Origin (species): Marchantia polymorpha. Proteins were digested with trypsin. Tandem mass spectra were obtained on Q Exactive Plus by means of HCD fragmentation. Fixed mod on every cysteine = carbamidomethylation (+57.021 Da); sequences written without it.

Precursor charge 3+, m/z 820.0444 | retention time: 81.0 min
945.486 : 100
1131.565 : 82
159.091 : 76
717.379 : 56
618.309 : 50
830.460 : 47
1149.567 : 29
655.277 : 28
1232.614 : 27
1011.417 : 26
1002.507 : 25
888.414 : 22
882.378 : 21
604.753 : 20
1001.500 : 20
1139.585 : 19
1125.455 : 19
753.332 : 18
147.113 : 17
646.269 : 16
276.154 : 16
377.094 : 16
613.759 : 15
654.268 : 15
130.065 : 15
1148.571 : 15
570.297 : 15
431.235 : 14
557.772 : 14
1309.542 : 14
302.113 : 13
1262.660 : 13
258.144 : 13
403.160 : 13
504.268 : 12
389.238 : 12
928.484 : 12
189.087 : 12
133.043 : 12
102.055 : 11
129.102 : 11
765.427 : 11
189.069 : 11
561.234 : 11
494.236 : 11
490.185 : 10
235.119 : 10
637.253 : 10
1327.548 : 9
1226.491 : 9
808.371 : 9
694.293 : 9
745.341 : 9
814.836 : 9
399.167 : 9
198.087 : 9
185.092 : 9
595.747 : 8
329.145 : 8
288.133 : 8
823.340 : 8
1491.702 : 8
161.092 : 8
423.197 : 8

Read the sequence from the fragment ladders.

Precursor m/z 820.0444, charge 3+, neutral mass 2457.111 Da.

y ions in order from the C-terminus, measured from water plus a proton (19.018):
y1 147.113: +128.095 = K
y2 276.154: +129.041 = E
y3 389.238: +113.084 = L/I
y4 504.268: +115.030 = D
y5 618.309: +114.041 = N
y6 717.379: +99.070 = V
y7 830.460: +113.081 = L/I
y8 945.486: +115.026 = D
y9 1131.565: +186.079 = W
y10 1232.614: +101.049 = T
MH+ - last y ion: 1225.50 = a gap, not read here

b fragments, read from the N-terminus, starting with one proton (1.007):
b2 189.087: +188.080 = a gap that may be G + M, or S + T (this step gives no order)
b4 423.197: +234.110 = a gap that may be A + Y, or F + S, or H + P (this step gives no order)
b5 494.236: +71.039 = A
b6 654.268: +160.032 = C(+57.02)
b7 753.332: +99.064 = V
b8 882.378: +129.046 = E
b9 1011.417: +129.039 = E
b10 1125.455: +114.038 = N
b12 1327.548: +202.093 = a gap that may be A + M, or T + T (this step gives no order)

The complement of y 1232.614 lies 101.06 from b 1125.455: T

Together the steps give <gap 188.080><gap 234.110>ACVEENTTWDLVNDLEK, with each open stretch written as its mass. I and L are not distinguished.

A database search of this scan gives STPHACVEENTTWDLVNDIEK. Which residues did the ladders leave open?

- ST: calculated 188.080, observed 188.080
- PH: calculated 234.112, observed 234.110
Whole peptide: calculated 2457.112 Da, measured 2457.111.

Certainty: 99%
Ions assigned:
945.486 y8
1131.565 y9
159.091 immonium W
717.379 y6
618.309 y5
830.460 y7
655.277 b12-H2O++
1232.614 y10
1011.417 b9
882.378 b8
604.753 b11-H2O++
1125.455 b10
753.332 b7
147.113 y1
276.154 y2
613.759 b11++
654.268 b6
557.772 y9-NH3++
1309.542 b12-H2O
302.113 int. WD
258.144 a3
403.160 int. TWD
504.268 y4
389.238 y3
189.087 b2
133.043 immonium C(cam)
102.055 immonium E
129.102 y1-H2O
494.236 b5
235.119 int. PH
1327.548 b12
694.293 int. PHACVE
814.836 b14++
329.145 int. VND
288.133 int. TW
161.092 a2
423.197 b4